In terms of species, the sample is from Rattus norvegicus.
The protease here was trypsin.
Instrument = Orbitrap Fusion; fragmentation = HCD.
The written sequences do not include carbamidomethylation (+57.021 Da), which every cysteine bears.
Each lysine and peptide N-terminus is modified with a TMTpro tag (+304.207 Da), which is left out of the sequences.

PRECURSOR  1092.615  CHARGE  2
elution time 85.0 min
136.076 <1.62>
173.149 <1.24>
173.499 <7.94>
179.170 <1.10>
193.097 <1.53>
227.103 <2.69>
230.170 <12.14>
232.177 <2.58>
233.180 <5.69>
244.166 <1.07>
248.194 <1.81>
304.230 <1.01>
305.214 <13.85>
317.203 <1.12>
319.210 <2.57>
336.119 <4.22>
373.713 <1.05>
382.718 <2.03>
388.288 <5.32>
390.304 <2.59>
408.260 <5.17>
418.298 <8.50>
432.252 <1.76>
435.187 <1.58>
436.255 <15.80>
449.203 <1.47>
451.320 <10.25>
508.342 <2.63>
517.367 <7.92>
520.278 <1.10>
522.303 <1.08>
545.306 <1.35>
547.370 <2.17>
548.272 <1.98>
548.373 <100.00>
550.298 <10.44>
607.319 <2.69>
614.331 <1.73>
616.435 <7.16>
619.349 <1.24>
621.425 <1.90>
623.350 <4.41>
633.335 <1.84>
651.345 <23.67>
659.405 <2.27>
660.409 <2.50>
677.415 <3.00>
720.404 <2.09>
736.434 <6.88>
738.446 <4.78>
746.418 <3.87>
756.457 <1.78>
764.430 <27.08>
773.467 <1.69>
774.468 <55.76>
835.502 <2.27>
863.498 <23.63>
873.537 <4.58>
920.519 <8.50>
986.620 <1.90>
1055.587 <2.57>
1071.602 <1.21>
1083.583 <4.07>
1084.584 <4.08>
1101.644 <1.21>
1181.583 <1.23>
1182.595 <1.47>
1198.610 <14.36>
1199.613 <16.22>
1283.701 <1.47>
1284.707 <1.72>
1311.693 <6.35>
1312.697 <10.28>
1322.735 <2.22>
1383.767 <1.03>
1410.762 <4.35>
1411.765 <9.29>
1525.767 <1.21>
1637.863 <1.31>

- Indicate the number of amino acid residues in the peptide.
  The peptide has 14 residues.

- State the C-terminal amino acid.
  Lysine [K].

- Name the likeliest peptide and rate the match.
  MNTLVGYDLVPEPK (0.99)

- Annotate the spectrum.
  imm Y (136.076), int. PE (227.103), tag ion (305.214), int. GYD (336.119), a1 (408.260), int. VGYD (435.187), b1 (436.255), int. GYDL (449.203), y1 (451.320), a2 (522.303), y2 (548.373), b2 (550.298), a3 (623.350), b3-H2O (633.335), b3 (651.345), y3-H2O (659.405), y3 (677.415), a4 (736.434), b4-H2O (746.418), y4-H2O (756.457), b4 (764.430), y4 (774.468), a5 (835.502), b5 (863.498), y5 (873.537), b6 (920.519), y6 (986.620), a7 (1055.587), b7 (1083.583), b7 isotope (1084.584), y7 (1101.644), b8-NH3 (1181.583), b8-NH3 isotope (1182.595), b8 (1198.610), b8 isotope (1199.613), a9 (1283.701), a9 isotope (1284.707), b9 (1311.693), b10 (1410.762)